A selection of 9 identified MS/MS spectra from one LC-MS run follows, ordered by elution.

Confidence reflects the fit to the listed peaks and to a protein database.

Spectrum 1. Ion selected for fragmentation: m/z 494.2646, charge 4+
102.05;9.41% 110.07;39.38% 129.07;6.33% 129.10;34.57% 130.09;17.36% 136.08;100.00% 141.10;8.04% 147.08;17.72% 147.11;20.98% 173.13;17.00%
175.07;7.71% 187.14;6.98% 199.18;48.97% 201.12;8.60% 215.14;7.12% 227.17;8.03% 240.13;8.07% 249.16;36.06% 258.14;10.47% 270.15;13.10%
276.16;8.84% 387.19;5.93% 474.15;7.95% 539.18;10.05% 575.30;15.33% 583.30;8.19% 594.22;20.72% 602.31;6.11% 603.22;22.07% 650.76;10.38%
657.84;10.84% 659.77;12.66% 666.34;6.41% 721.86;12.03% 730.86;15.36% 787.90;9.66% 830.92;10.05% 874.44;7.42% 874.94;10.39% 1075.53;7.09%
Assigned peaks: 199.18 = a2, 129.10 = y1-18, 147.11 = y1, 130.09 = y1-17, 730.86 = y12^2+, 575.30 = y5, 721.86 = y12-18^2+, 657.84 = y11-17^2+, 258.14 = y2-18, 874.94 = y15^2+ isotope, 830.92 = y14^2+, 102.05 = imm E, 276.16 = y2, 583.30 = y15^3+, 227.17 = b2, 874.44 = y15^2+, 1075.53 = y9, 666.34 = y11^2+, 602.31 = y10^2+, 387.19 = y3-18
Peptide call: IISSIEQKEENKGIEEK (0.99)
PTMs: none
Molecular formula: C84H144N22O32
Monoisotopic mass: 1973.0317 Da
Precursor error: -1.2 ppm
Cleavages seen: 9 of 16
Measured neutral mass: 1973.029 Da

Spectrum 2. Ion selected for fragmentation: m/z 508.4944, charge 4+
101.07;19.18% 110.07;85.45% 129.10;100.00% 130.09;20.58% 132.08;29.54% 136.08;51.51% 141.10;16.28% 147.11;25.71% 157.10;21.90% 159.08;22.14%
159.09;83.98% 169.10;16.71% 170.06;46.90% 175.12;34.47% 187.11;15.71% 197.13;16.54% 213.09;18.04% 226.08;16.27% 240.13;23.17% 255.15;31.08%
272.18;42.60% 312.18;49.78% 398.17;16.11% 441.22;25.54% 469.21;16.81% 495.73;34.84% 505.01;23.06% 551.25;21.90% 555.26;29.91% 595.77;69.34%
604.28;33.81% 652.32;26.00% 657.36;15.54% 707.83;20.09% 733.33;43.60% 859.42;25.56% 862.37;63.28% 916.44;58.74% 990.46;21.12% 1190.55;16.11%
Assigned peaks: 110.07 = imm H, 159.09 = imm W, 595.77 = y9^2+, 862.37 = y6, 136.08 = imm Y, 312.18 = y2, 733.33 = y5, 272.18 = a2, 495.73 = y7^2+, 175.12 = y1, 604.28 = y4, 652.32 = y10^2+, 441.22 = y3, 551.25 = y8-18^2+, 990.46 = y7, 707.83 = y11-17^2+, 101.07 = imm Q, 1190.55 = y9
Peptide call: WLDANQLAEKEEYEHR (0.99)
PTMs: none
Molecular formula: C89H131N25O30
Monoisotopic mass: 2029.9494 Da
Precursor error: -0.4 ppm
Cleavages seen: 9 of 15
Measured neutral mass: 2029.948 Da

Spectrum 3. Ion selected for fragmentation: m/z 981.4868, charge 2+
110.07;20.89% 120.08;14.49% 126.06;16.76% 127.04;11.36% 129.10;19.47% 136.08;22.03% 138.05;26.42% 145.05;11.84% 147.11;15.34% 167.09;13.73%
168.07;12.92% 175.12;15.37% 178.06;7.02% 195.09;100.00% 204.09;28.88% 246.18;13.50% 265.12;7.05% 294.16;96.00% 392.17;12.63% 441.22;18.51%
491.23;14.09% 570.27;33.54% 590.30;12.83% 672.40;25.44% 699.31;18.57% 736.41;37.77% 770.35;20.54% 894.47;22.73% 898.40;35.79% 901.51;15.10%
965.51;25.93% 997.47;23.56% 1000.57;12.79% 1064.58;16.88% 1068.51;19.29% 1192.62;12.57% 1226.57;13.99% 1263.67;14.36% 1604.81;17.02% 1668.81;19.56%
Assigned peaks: 195.09 = b2, 294.16 = b3, 736.41 = y6, 898.40 = b8, 570.27 = b5, 965.51 = y9, 672.40 = y6-64, 997.47 = b9, 894.47 = y8, 110.07 = imm H, 770.35 = b7, 1668.81 = y15, 129.10 = y1-18, 1068.51 = b10, 699.31 = b6, 441.22 = b4, 1064.58 = y10, 147.11 = y1, 901.51 = y9-64, 120.08 = imm F, 1263.67 = y12, 491.23 = int(PM[+15.9949]FV), 1226.57 = b12, 167.09 = a2, 246.18 = y2, 590.30 = int(PM[+15.9949]FVV), 392.17 = int(PM[+15.9949]F), 1192.62 = y11
Peptide call: GHVFEEAQVAGTPM[+15.9949]FVVK (0.90)
PTMs: oxidation on M14
Molecular formula: C89H136N22O26S
Monoisotopic mass: 1960.9717 Da
Precursor error: -6.4 ppm
Cleavages seen: 12 of 17
Measured neutral mass: 1960.959 Da

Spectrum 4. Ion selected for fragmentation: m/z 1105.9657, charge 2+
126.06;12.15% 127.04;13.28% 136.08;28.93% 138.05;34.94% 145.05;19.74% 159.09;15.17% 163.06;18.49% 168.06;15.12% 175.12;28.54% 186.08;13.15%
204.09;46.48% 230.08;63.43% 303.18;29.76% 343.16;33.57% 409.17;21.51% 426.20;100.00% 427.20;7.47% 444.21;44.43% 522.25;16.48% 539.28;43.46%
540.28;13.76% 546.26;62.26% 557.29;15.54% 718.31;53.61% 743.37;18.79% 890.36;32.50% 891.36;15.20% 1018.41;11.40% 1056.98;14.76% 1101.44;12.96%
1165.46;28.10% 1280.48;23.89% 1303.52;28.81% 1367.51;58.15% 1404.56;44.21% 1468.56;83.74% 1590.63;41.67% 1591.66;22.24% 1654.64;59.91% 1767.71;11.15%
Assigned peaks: 426.20 = b4-18, 1468.56 = y14, 230.08 = b2, 546.26 = y5, 1654.64 = y15, 1367.51 = y13, 718.31 = y7, 444.21 = b4, 1404.56 = y14-64, 539.28 = b5-18, 1590.63 = y15-64, 343.16 = b3, 890.36 = y9, 303.18 = y2, 1303.52 = y13-64, 175.12 = y1, 1165.46 = y11, 1280.48 = y12, 743.37 = b6, 557.29 = b5, 159.09 = imm W, 1767.71 = y16
Peptide call: DNLTLWTSDM[+15.9949]QGDGDGGEQR (0.99)
PTMs: oxidation on M10
Molecular formula: C88H135N27O38S
Monoisotopic mass: 2209.9182 Da
Precursor error: -0.6 ppm
Cleavages seen: 13 of 19
Measured neutral mass: 2209.917 Da

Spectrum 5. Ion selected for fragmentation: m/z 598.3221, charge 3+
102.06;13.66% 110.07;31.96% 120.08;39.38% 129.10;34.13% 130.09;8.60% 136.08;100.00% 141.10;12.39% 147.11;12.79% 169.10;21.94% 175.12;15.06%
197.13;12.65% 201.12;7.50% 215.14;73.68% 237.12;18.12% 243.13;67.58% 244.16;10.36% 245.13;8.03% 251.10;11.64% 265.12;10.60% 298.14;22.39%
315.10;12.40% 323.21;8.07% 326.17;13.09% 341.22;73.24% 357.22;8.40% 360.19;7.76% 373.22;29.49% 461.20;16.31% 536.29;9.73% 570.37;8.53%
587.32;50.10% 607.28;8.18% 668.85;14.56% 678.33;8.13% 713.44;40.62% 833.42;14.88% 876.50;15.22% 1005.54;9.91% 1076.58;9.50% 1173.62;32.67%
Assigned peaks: 136.08 = imm Y, 215.14 = a2, 341.22 = y3, 243.13 = b2, 587.32 = y10^2+, 713.44 = y6, 120.08 = imm F, 129.10 = y1-18, 1173.62 = y10, 373.22 = int(PFK), 298.14 = int(PAE), 169.10 = int(PA), 237.12 = int(TY-28), 461.20 = int(YPAE), 876.50 = y7, 668.85 = y11^2+, 102.06 = imm E, 147.11 = y1, 141.10 = int(PA-28), 265.12 = int(TY), 244.16 = y2, 1005.54 = y8, 536.29 = int(YPFK), 1076.58 = y9, 130.09 = y1-17, 357.22 = y6^2+, 323.21 = y3-18, 245.13 = int(PF)
Peptide call: IEITYPAEYPFKPPK (0.99)
PTMs: none
Molecular formula: C88H129N17O23
Monoisotopic mass: 1791.9447 Da
Precursor error: -0.1 ppm
Cleavages seen: 10 of 14
Measured neutral mass: 1791.944 Da

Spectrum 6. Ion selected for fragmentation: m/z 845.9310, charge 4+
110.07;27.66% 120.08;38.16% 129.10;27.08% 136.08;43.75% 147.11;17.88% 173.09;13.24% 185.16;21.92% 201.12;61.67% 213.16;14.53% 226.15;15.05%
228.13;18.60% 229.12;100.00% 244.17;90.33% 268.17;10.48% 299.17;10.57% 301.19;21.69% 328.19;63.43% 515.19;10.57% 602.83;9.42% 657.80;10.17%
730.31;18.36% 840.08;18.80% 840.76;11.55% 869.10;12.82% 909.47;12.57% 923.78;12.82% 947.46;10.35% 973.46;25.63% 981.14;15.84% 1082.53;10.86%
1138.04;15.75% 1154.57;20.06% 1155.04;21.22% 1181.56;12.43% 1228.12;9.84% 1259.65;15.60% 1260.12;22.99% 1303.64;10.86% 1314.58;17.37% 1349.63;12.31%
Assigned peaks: 229.12 = b2, 244.17 = y2, 328.19 = b3, 201.12 = a2, 136.08 = imm Y, 129.10 = y1-18, 973.46 = y8, 185.16 = int(IV-28), 1154.57 = y20^2+, 840.08 = y22^3+, 730.31 = int(PQLM[+15.9949]ED), 147.11 = y1, 1314.58 = y11, 226.15 = y2-18, 213.16 = int(IV), 173.09 = int(TA), 869.10 = y23^3+, 909.47 = y8-64, 1082.53 = y18^2+, 268.17 = int(PLG), 657.80 = y11^2+
Peptide call: DIVITAYSPLGSPNRPWAKPEDPQLM[+15.9949]EDPK (0.90)
PTMs: oxidation on M26
Molecular formula: C151H234N38O48S
Monoisotopic mass: 3379.6758 Da
Precursor error: +5.6 ppm
Cleavages seen: 10 of 29
Measured neutral mass: 3379.695 Da

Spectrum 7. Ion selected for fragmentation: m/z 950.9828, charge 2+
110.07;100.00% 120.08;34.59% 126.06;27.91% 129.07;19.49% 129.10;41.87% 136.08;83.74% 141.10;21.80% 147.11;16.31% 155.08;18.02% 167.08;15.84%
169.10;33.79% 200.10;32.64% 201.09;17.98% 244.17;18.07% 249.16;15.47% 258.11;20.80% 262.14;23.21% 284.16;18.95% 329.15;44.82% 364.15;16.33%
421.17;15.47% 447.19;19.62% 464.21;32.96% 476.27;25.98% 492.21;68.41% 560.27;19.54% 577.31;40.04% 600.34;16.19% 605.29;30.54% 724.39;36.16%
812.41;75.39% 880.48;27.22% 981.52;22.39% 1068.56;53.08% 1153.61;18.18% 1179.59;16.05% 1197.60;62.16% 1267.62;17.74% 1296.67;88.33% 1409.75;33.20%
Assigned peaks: 1296.67 = y12, 136.08 = imm Y, 492.21 = b5, 1197.60 = y11, 1068.56 = y10, 329.15 = b4, 129.10 = y1-18, 724.39 = y6, 120.08 = imm F, 1409.75 = y13, 464.21 = a5, 200.10 = b3, 605.29 = b6, 880.48 = y8, 476.27 = y4, 262.14 = y2, 981.52 = y9, 258.11 = int(GAE), 129.07 = b2, 201.09 = int(AE), 364.15 = int(AEY), 147.11 = y1, 1179.59 = y11-18, 421.17 = int(GAEY)
Peptide call: AGAEYIVESTGVFTTIDK (0.99)
PTMs: none
Molecular formula: C85H133N19O30
Monoisotopic mass: 1899.9466 Da
Precursor error: +2.4 ppm
Cleavages seen: 13 of 17
Measured neutral mass: 1899.951 Da

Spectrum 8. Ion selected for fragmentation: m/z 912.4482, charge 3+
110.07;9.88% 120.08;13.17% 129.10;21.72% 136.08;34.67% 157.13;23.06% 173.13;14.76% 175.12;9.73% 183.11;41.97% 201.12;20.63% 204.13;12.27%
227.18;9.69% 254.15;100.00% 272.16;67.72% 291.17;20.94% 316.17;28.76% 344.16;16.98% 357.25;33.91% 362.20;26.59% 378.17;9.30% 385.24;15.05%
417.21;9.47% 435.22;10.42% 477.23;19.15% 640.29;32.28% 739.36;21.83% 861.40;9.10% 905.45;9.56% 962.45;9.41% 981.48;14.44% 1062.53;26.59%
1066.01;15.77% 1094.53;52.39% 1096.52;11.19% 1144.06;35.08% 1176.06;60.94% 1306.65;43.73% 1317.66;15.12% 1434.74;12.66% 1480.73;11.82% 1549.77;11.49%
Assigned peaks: 254.15 = b3-18, 272.16 = b3, 1176.06 = y21^2+, 1094.53 = y20^2+, 1306.65 = y12, 183.11 = b2-18, 1144.06 = y21-64^2+, 136.08 = imm Y, 357.25 = a4, 640.29 = y6, 362.20 = y4, 1062.53 = y20-64^2+, 739.36 = y7, 129.10 = y1-18, 291.17 = y3, 201.12 = b2, 477.23 = y5, 1066.01 = y19^2+, 385.24 = b4, 173.13 = a2, 981.48 = y9, 1434.74 = y13, 204.13 = y2, 1549.77 = y14, 1096.52 = y10, 435.22 = int(SAIY), 905.45 = y16^2+, 378.17 = int(VYD)
Peptide call: LSAIYGGTYM[+15.9949]LDKPIDEIVYDASGK (0.90)
PTMs: oxidation on M10
Molecular formula: C123H191N27O41S
Monoisotopic mass: 2734.3412 Da
Precursor error: -6.7 ppm
Cleavages seen: 17 of 24
Measured neutral mass: 2734.323 Da

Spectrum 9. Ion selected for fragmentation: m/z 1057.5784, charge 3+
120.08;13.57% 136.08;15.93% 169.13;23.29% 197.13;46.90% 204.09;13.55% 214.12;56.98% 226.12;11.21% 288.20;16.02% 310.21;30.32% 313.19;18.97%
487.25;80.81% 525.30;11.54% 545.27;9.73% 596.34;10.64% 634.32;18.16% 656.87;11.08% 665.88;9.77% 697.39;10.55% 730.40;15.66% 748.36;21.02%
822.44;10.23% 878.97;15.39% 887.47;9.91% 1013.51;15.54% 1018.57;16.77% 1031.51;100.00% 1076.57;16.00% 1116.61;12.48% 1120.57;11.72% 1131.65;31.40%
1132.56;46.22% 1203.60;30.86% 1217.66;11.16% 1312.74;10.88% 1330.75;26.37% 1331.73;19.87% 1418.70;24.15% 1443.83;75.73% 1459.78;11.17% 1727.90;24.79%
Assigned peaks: 1031.51 = y9, 487.25 = y4, 1443.83 = b15, 214.12 = b2, 197.13 = int(VP), 1132.56 = y10, 1203.60 = y11, 310.21 = int(PVI), 1330.75 = b14, 1727.90 = y16, 1418.70 = y13, 169.13 = int(VP-28), 748.36 = y6, 313.19 = b3, 634.32 = y5, 1013.51 = y9-18, 120.08 = imm F, 1116.61 = b12, 525.30 = int(PVLSQ), 226.12 = int(PQ), 1217.66 = b13, 656.87 = b14-18^2+, 1312.74 = b14-18, 596.34 = int(PVLSQA), 665.88 = b14^2+, 545.27 = int(PSVNF)
Peptide call: VNVPVIGGHSGVTIIPVLSQATPSVNFPQDK (0.90)
PTMs: none
Molecular formula: C143H232N38O43
Monoisotopic mass: 3169.7135 Da
Precursor error: -0.1 ppm
Cleavages seen: 13 of 30
Measured neutral mass: 3169.713 Da

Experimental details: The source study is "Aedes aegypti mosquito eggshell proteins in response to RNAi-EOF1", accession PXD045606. This sample is of Aedes aegypti aegypti origin. Eggshells enriched by Dounce homogenization and filtration, extracted in 6 M guanidine HCl, ethanol precipitated, run 1 cm into SDS-PAGE gel, in-gel trypsin/LysC digestion, Q Exactive Plus nanoESI LC-MS/MS. Conditions of this sample: material: eggshell from mature ovarian follicles; extract: 6 M guanidine hydrochloride extraction, gel band; time: 4 days after blood meal. The proteins had been digested by trypsin. The instrument used was Q Exactive Plus.